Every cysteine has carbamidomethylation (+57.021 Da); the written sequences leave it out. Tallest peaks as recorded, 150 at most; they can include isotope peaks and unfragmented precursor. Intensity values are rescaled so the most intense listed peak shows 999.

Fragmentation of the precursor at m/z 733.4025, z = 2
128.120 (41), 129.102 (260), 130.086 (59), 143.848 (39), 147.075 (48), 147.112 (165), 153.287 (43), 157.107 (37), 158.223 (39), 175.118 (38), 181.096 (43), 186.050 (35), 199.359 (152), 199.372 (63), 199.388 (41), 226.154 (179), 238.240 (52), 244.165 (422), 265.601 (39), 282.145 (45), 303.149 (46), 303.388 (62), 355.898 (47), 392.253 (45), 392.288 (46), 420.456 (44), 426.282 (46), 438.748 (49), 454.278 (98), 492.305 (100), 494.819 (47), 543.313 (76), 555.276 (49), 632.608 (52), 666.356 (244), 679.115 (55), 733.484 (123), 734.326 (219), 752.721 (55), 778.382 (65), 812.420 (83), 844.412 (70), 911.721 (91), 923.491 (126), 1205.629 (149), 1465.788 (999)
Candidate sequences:
#1 RPSIPDEKPTTPK (90%)
Molecular formula: C64H108N18O21
Error: -2.2 ppm
Measured neutral mass: 1464.790 Da
Residues the ladder does not order: R1-I4, P5-D6, E7-K8, P9-T11
Fragment matches: {"147.112": "y1", "244.165": "y2", "543.313": "y5", "454.278": "b4", "666.356": "b6", "923.491": "b8", "129.102": "y1-H2O", "130.086": "y1-NH3", "226.154": "y2-H2O", "426.282": "a4"}

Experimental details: In terms of species, the sample is from Schistosoma mansoni. Sample conditions: material: esophageal fragment of adult worm; time: adult, 45 days after mouse infection. Enzymatic digestion was performed using trypsin. The measurements were made on Q Exactive HF.